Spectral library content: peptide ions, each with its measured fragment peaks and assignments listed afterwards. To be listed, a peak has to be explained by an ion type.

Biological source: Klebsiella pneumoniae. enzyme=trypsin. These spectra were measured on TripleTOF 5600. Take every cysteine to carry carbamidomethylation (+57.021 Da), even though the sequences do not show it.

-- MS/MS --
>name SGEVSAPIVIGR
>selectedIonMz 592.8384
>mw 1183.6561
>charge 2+
Mass Intensity Ion
102.05 30.8 imm. E
175.12 38.4 y1
215.11 12.2 y2-NH3
232.14 22.6 y2
246.11 15.4 a3
274.10 64.5 b3
310.21 53.5 PIV internal
345.23 20.6 y3
381.25 16.0 APIV internal
427.26 11.0 y4-NH3
444.29 22.0 y4
557.39 20.4 y5
654.42 86.8 y6
725.46 24.2 y7
812.50 100.0 y8
Probability: 0.99

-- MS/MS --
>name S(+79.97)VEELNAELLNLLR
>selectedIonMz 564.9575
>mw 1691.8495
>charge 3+
Mass Intensity Ion
158.09 7.6 y1-NH3
169.10 8.9 b2-H3PO4
175.12 37.5 y1
228.13 14.9 LN internal
259.09 12.0 EE internal
288.20 8.1 y2
298.14 13.1 b3-H3PO4
341.22 11.0 LLN internal
401.29 13.7 y3
427.18 12.4 b4-H3PO4
498.30 11.8 y4-NH3
515.33 100.0 y4
540.27 15.1 b5-H3PO4
628.42 60.2 y5
741.50 48.5 y6
870.54 12.9 y7
Probability: 0.99